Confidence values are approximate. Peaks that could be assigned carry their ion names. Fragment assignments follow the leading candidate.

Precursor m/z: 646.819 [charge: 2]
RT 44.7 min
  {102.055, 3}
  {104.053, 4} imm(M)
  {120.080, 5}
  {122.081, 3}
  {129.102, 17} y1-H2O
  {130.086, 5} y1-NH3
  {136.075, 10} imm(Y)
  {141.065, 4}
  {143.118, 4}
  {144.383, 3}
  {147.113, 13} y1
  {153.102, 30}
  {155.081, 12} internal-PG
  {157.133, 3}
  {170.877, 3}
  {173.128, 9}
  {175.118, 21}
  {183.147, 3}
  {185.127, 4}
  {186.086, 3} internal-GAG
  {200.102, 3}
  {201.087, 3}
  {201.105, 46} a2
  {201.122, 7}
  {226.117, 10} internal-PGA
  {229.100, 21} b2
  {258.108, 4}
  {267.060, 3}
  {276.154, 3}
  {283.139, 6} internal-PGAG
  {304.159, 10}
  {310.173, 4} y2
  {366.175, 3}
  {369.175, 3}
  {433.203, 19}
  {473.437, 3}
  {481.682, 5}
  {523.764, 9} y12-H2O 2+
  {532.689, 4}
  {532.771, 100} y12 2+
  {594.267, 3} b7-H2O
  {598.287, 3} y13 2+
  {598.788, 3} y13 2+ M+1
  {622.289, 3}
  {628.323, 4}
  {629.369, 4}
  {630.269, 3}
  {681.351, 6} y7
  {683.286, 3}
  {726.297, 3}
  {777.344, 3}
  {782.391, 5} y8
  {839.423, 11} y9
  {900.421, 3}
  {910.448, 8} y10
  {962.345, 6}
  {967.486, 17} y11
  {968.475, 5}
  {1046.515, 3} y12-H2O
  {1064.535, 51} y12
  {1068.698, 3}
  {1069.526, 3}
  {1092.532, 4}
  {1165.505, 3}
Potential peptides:
1. PMPGAGTGGVSAYK | 0.99
Molecular formula: C56H89N15O18S | Taxon: Marchantia polymorpha | Neutral mass: 1291.623 Da | Order not shown by the fragments: G8-A12

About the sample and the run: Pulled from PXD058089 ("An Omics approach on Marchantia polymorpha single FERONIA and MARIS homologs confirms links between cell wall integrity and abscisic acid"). Taxonomy: Marchantia polymorpha. The protein sample was treated with trypsin for digestion. Instrument used: Q Exactive Plus. Fragmentation used: HCD.